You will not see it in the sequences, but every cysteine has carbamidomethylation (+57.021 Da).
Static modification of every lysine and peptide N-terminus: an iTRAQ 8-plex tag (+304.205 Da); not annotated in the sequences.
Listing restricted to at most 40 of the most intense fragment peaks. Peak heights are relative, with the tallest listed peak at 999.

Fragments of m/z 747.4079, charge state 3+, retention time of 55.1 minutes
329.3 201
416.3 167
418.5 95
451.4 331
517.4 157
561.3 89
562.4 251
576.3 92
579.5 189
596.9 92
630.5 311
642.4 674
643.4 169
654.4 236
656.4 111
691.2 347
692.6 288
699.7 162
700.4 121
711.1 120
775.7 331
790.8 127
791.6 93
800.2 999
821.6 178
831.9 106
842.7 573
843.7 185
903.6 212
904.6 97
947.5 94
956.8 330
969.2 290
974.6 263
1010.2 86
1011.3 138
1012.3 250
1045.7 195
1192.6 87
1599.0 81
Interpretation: LVLVLPDGEEQTPESPGR [high]
PTMs: only the fixed ones
Molecular formula: C91[13C]7H162N25[15N]O33
Theoretical neutral mass: 2239.2003 Da
Explained intensity: 47%
Bond coverage: 7 of 17
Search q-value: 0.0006
From protein: Germinal-center associated nuclear protein (Mcm3ap, A6JKD0)
Position in protein: 1359-1376
Order not fixed by the main ion series: V4-L5, P6-T12, P13-E14, P16-R18
Fragment annotation:
ion	m/z
b12++	800.2
y6	642.4
b5	842.7
b15++	956.8
b3	630.5
y3	329.3
b5 M+1	843.7
y6 M+1	643.4
y4	416.3
y13++	699.7
b2	517.4
b1	418.5
b15-H2O++	947.5
b12	1599.0

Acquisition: Organism of origin: Rattus rattus. The digesting enzyme was trypsin. Acquisition details: instrument LTQ Orbitrap Velos, fragmentation CID. Fragments were measured at unit resolution, so match them within 0.5 m/z.